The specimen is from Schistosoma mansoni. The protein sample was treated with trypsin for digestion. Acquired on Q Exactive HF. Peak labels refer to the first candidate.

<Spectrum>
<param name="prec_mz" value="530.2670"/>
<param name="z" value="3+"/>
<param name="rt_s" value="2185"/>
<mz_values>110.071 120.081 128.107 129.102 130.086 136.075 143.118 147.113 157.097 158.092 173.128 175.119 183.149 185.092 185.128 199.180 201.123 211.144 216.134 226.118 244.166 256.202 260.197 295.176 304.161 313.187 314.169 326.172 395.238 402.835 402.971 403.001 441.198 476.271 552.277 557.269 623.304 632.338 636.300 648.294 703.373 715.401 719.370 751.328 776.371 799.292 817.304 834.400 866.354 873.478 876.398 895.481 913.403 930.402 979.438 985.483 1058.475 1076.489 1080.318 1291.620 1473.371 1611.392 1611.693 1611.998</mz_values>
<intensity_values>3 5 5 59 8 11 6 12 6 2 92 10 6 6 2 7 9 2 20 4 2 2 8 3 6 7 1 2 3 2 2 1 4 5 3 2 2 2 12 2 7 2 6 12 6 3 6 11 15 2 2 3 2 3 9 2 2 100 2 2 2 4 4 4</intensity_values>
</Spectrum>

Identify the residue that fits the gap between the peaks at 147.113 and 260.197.
The spacing of 113.084 matches leucine or isoleucine (L/I), whose residue mass is 113.084.

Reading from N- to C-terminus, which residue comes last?
It is lysine (K).

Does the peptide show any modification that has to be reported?
Modified: yes (carbamidomethylation on C10).

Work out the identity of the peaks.
  129.10 y_1-18
  130.09 y_1-17
  147.11 y_1
  157.10 internal-PS-28
  173.13 a_2
  183.15 internal-LP-28
  185.09 internal-PS
  201.12 b_2
  211.14 internal-LP
  216.13 internal-SK
  260.20 y_2
  295.18 internal-PSK-18
  313.19 internal-PSK
  326.17 internal-PLD
  441.20 internal-PLDD
  476.27 y_4
  557.27 b_10^2+
  636.30 y_5
  751.33 y_6
  866.35 y_7
  979.44 y_8
  1058.48 y_9-18
  1076.49 y_9
  1291.62 y_11

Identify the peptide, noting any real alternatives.
1) SLPSKPLDDC[Carbamidomethyl]SELK	0.99